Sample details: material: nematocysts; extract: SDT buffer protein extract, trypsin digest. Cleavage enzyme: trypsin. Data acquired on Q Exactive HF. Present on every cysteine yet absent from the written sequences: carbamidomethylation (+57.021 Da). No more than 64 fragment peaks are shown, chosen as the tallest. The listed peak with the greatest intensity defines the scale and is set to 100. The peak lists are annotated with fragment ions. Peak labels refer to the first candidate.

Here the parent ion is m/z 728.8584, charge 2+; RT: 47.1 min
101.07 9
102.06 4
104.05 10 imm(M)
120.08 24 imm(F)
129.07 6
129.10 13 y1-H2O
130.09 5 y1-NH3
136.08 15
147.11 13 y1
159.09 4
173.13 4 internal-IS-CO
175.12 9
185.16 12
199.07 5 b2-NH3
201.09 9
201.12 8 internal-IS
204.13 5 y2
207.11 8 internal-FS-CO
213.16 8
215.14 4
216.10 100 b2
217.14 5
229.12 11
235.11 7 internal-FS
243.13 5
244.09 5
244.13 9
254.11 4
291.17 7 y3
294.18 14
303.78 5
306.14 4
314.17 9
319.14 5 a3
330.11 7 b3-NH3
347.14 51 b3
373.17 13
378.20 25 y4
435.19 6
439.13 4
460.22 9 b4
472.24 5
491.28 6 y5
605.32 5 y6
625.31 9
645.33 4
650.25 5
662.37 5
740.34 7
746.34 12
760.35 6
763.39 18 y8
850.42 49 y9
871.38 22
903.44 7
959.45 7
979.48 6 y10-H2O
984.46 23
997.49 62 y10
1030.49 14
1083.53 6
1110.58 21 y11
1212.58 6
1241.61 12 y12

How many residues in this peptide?
14 residues long.

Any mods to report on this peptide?
Nope.

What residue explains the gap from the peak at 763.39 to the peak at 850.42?
With a residue mass of 87.03, serine (S) matches the gap of 87.03.

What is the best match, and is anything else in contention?
TNMLFSGTNISSGK (confident, 99%)

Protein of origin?
Calcium-transporting ATPase (LOC116307218, A0A6P8J171, Actinia tenebrosa), residues 205 to 218.

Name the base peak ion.
You are looking at b2 at m/z 216.10, which corresponds to the first 2 residues (TN), charge 1+.

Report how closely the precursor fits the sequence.
The error is -0.4 ppm, given a calculated m/z of 728.8587.

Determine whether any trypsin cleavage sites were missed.
Zero.